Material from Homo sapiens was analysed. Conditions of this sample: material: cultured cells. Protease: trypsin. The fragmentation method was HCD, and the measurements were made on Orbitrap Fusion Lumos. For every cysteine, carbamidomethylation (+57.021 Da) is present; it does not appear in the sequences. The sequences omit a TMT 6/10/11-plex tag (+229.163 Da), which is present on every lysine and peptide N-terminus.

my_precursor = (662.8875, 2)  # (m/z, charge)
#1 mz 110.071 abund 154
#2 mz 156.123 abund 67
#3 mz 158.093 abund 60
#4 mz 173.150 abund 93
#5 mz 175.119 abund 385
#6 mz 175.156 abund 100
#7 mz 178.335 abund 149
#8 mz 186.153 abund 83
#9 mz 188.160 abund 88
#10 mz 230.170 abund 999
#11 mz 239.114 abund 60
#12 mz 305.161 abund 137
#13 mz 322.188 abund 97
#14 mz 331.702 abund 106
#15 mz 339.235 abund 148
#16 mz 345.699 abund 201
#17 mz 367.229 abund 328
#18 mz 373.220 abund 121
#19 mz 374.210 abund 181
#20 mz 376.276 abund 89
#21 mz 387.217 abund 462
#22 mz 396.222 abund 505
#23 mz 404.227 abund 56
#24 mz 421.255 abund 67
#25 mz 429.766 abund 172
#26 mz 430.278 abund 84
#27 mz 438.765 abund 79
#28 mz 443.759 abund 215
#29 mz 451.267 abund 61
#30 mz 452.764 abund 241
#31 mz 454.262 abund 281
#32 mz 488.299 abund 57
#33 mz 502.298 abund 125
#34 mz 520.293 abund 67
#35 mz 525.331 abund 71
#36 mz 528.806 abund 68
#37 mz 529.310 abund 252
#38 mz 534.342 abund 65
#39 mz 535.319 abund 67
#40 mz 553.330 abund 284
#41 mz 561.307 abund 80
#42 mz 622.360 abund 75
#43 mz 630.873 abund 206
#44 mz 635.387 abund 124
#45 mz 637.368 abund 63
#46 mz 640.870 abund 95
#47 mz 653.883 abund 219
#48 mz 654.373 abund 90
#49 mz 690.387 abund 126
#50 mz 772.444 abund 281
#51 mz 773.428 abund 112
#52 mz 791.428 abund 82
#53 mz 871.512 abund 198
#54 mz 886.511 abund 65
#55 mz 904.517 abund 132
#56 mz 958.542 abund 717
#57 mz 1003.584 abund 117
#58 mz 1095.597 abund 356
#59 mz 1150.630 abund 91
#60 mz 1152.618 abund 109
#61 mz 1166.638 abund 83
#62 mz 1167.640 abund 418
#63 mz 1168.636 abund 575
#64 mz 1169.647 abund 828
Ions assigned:
* 110.071 = immonium H
* 158.093 = y1-17
* 175.119 = y1
* 230.170 = whole tag
* 239.114 = internal-HT
* 305.161 = y2-17
* 322.188 = y2
* 339.235 = a1
* 345.699 = b4^2
* 367.229 = b1
* 387.217 = b5-18^2
* 396.222 = b5^2
* 404.227 = y3-17
* 421.255 = y3
* 443.759 = b6-18^2
* 451.267 = internal-VHTL
* 452.764 = b6^2
* 454.262 = b2
* 502.298 = b7^2
* 525.331 = a3
* 534.342 = y4
* 535.319 = b3-18
* 553.330 = b3
* 635.387 = y5
* 653.883 = precursor-18^2
* 654.373 = precursor-17^2
* 690.387 = b4
* 772.444 = y6
* 773.428 = b5-18
* 791.428 = b5
* 871.512 = y7
* 886.511 = b6-18
* 904.517 = b6
* 958.542 = y8
* 1003.584 = b7
Best match: HSVHTLVFR [high, 99%]
Mass error: -0.8 ppm
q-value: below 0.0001
From protein: Pleiotropic regulator 1 (PLRG1, O43660)
Species: Homo sapiens